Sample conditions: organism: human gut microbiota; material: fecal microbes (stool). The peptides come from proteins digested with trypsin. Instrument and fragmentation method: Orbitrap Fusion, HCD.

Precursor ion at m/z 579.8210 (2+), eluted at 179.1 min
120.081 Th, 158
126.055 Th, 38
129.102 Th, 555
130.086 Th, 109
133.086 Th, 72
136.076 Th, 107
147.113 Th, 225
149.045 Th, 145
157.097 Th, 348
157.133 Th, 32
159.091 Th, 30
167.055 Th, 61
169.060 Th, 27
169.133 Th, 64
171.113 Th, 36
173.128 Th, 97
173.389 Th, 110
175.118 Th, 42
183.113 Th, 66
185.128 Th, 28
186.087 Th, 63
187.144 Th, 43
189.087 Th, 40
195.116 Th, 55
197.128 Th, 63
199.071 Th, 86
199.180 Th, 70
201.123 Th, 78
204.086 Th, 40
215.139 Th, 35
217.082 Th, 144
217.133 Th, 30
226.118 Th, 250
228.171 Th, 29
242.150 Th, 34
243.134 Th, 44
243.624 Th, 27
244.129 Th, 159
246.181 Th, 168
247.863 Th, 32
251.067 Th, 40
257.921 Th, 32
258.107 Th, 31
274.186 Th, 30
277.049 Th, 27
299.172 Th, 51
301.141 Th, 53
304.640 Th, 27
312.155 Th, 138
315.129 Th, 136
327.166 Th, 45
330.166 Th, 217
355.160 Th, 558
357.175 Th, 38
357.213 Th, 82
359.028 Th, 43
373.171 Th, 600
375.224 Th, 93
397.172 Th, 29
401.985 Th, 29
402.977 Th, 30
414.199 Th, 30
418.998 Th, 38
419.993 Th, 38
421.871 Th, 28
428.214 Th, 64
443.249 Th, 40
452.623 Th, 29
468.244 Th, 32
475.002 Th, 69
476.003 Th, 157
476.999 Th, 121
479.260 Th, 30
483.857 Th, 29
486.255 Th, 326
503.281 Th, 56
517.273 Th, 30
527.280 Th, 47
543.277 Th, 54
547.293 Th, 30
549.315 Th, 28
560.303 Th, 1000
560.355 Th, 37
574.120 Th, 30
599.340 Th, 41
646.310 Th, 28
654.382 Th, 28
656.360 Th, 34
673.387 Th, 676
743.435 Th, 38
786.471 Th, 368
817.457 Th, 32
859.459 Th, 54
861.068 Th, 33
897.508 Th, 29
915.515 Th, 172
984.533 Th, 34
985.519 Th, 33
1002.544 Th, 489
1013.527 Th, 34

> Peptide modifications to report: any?
Yes. Reportable: carbamylation on the N-terminus.

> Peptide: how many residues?
10 residues long.

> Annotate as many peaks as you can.
147.113 is y1 | 246.181 is y2 | 375.224 is y3 | 503.281 is y4 | 560.303 is y5 | 673.387 is y6 | 786.471 is y7 | 915.515 is y8 | 1002.544 is y9 | 157.097 is b1 | 244.129 is b2 | 373.171 is b3 | 486.255 is b4 | 599.340 is b5 | 656.360 is b6 | 130.086 is y1-NH3 | 228.171 is y2-H2O | 357.213 is y3-H2O | 543.277 is y5-NH3 | 897.508 is y8-H2O | 984.533 is y9-H2O | 985.519 is y9-NH3 | 226.118 is b2-H2O | 355.160 is b3-H2O | 468.244 is b4-H2O | 129.102 is a1 | 171.113 is int. LG | 186.087 is int. GQ | 189.087 is int. SE-CO | 199.071 is int. SE-H2O | 215.139 is int. EL-CO | 217.082 is int. SE | 243.134 is int. EL | 258.107 is int. QE | 299.172 is int. LGQ | 312.155 is int. SEL-H2O | 315.129 is int. GQE | 330.166 is int. SEL | 357.175 is int. QEV | 414.199 is int. GQEV | 428.214 is int. LGQE | 443.249 is int. SELL

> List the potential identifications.
(carb)-LSELLGQEVK
Chance of being right: 85%

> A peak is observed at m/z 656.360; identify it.
The peak at m/z 656.360 is the ion b6, which here means the first 6 residues (LSELLG), charge 1+.